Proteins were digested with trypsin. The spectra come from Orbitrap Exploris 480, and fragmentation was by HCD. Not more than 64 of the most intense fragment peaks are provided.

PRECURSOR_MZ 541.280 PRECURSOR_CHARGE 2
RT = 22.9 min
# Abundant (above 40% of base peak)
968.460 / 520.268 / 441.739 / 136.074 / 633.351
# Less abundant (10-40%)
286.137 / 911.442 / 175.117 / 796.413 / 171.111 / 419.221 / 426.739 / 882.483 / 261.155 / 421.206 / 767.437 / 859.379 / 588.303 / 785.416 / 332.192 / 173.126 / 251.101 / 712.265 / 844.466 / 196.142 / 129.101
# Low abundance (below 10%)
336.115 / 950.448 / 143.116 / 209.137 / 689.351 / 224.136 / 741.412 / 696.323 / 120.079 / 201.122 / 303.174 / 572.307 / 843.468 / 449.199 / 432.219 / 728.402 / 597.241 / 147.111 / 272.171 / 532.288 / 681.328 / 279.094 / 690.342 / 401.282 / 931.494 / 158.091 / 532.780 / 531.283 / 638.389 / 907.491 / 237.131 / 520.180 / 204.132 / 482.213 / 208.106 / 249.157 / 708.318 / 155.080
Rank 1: IGDYITSAGGK (0.99)
Modifications: none
Molecular formula: C47H76N12O17
Calculated mass: 1080.5451 Da
Matched intensity: 55%
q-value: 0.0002
Order not fixed by the main ion series: none
Peak labels: 129.101 = y1-H2O+, 136.074 = immonium Y, 143.116 = a2+, 147.111 = y1+, 171.111 = b2+, 204.132 = y2+, 251.101 = int(DY-CO), 261.155 = y3+, 279.094 = int(DY), 286.137 = b3+, 332.192 = y4+, 336.115 = int(GDY), 419.221 = y5+, 421.206 = a4+, 449.199 = b4+, 520.268 = y6+, 633.351 = y7+, 796.413 = y8+, 911.442 = y9+, 950.448 = y10-H2O+, 968.460 = y10+